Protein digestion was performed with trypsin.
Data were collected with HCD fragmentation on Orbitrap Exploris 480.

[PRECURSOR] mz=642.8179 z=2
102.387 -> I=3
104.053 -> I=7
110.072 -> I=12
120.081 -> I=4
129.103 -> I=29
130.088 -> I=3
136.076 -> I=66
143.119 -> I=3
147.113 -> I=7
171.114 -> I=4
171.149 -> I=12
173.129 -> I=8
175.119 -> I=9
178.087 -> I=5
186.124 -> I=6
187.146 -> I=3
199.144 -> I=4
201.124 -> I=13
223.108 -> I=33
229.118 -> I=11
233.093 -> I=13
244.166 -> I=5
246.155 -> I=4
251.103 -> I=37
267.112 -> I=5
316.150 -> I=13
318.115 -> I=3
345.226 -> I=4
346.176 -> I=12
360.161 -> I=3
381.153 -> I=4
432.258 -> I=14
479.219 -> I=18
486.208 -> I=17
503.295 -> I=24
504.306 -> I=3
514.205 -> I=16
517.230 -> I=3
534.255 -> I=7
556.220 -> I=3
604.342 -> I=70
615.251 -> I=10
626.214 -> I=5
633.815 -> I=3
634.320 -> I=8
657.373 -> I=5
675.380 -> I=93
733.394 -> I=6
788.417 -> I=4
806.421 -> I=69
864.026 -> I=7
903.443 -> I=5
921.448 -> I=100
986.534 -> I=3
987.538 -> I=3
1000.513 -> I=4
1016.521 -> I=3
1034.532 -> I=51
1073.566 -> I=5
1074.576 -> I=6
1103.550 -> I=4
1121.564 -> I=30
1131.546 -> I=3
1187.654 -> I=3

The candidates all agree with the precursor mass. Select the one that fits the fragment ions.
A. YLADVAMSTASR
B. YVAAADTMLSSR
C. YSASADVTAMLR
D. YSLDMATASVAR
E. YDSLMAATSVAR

D
Matches (b and y ions) = 2 for A, 2 for B, 4 for C, 13 for D and 9 for E.

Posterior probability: 0.99
Annotation: 104.053: Imm-M, 136.076: Imm-Y, 143.119: internal-VA-CO, 171.114: internal-VA, 173.129: internal-SL-CO, 175.119: y1, 201.124: internal-SL, 223.108: a2, 229.118: internal-LD, 233.093: b2-H2O, 246.155: y2, 251.103: b2, 316.150: internal-SLD, 318.115: internal-DMA, 345.226: y3, 346.176: b3-H2O, 360.161: internal-LDM, 432.258: y4, 479.219: b4, 503.295: y5, 604.342: y6, 633.815: precursor-H2O++, 657.373: y7-H2O, 675.380: y7, 788.417: y8-H2O, 806.421: y8, 903.443: y9-H2O, 921.448: y9, 1016.521: y10-H2O, 1034.532: y10, 1103.550: y11-H2O, 1121.564: y11